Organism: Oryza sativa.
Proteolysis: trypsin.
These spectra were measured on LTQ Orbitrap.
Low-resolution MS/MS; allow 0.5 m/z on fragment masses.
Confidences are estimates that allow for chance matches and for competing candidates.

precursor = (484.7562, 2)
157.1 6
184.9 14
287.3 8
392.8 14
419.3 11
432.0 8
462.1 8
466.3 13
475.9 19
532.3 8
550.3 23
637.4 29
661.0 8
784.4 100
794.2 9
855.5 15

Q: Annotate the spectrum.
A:
y5+ 637.4
y6+ +F 784.4
y6++ 392.8
y7+ +A 855.5
b5-H2O+ 532.3
y3+ or b4+ 419.3
y4+ or b5+ 550.3
precursor-H2O++ 475.9

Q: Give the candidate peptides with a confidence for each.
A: {"IAFSMIMR": 0.99}